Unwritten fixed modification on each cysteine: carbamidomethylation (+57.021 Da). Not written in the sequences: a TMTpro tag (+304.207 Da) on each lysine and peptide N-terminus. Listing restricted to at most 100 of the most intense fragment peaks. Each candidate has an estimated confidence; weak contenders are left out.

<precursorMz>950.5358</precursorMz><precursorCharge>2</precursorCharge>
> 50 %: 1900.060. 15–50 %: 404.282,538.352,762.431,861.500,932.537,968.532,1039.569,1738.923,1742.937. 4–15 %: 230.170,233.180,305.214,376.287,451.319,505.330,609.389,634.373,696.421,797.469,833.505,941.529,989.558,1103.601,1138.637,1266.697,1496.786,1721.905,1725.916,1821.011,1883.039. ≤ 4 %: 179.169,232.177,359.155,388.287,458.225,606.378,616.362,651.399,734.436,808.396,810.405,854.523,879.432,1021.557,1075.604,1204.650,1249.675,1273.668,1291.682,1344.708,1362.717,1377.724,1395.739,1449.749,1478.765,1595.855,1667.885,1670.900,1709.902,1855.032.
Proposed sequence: VTEQVAGNTSASK
ID confidence: firm, 99%
Other contenders: none
Mods: only the fixed ones
Chemical formula: C68[13C]14H140N18[15N]4O28
Precursor mass error: +0.6 ppm
Intensity explained: 74%
Backbone bonds with an ion: 12 of 12
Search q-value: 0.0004
Protein match: Activator of 90 kDa heat shock protein ATPase homolog 1 (AHSA1, A0A9F2QZ96)
Species: Python bivittatus
Residues whose order the peaks leave open: none
Identified fragments: 451.319 is y1 | 538.352 is y2 | 609.389 is y3 | 696.421 is y4 | 797.469 is y5 | 968.532 is y7 | 1039.569 is y8 | 1138.637 is y9 | 1266.697 is y10 | 1395.739 is y11 | 1496.786 is y12 | 404.282 is b1 | 505.330 is b2 | 634.373 is b3 | 762.431 is b4 | 861.500 is b5 | 932.537 is b6 | 989.558 is b7 | 1103.601 is b8 | 1204.650 is b9 | 1291.682 is b10 | 1362.717 is b11 | 1449.749 is b12 | 1021.557 is y8-18 | 1249.675 is y10-17 | 1377.724 is y11-18 | 1478.765 is y12-18 | 616.362 is b3-18 | 1273.668 is b10-18 | 1344.708 is b11-18 | 376.287 is a1 | 606.378 is a3 | 734.436 is a4 | 833.505 is a5 | 1075.604 is a8 | 941.529 is parent-18^2 | 1900.060 is parent | 359.155 is int TEQ | 458.225 is int TEQV | 305.214 is tag ion

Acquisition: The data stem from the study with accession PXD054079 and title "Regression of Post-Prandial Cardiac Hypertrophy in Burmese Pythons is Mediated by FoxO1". Sample organism: Python bivittatus. Conditions of this sample: material: heart ventricle tissue; mixed: pooled feeding timepoints (TMT multiplex). Digestion enzyme: trypsin. For these measurements the instrument was Q Exactive HF-X. Multiply charged fragments may be listed at their singly charged m/z, since the data were charge-deconvoluted.